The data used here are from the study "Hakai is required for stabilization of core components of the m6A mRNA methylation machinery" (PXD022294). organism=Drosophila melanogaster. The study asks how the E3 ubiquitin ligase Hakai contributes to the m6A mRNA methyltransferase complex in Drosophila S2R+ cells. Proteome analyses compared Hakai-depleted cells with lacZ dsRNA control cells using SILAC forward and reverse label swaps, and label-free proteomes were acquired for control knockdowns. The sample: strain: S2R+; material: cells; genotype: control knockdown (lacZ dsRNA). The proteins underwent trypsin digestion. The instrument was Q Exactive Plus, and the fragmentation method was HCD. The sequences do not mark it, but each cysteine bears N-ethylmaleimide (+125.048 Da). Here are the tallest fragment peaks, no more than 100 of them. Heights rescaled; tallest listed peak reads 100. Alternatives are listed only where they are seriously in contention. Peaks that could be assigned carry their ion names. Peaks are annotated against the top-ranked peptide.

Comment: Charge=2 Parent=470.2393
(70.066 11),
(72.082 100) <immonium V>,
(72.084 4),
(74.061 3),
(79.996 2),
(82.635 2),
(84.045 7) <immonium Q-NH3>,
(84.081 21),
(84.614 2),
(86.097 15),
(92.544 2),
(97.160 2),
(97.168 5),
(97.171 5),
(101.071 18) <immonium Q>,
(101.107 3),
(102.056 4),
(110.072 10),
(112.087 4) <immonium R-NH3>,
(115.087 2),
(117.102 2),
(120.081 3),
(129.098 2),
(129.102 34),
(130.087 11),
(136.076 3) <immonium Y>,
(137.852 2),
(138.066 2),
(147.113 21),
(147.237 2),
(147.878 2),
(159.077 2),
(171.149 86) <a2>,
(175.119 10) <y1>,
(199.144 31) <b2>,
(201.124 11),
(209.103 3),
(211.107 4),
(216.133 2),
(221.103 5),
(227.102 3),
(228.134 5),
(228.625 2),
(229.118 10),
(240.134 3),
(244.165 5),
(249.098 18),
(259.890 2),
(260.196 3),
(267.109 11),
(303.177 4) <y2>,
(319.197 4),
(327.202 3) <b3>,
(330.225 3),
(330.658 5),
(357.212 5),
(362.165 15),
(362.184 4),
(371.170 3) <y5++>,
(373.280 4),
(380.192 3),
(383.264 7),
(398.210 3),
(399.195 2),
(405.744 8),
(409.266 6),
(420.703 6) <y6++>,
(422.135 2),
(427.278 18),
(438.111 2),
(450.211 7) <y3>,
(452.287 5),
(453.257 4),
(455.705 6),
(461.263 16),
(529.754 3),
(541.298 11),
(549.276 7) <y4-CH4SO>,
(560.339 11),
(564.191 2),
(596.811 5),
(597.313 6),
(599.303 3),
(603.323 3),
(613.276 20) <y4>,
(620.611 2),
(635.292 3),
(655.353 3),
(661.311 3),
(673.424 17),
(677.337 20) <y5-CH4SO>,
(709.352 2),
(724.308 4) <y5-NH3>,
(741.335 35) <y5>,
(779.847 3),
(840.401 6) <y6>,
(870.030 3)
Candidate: VVQYM[Oxidation]QR, 0.99
Formula: C40H66N12O12S
Theoretical neutral mass: 938.4644 Da
Precursor mass error: -0.4 ppm
Cleavages seen: 6 of 6
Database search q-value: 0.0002
Source protein: Lysine-specific demethylase 5 (Kdm5, Q9VMJ7)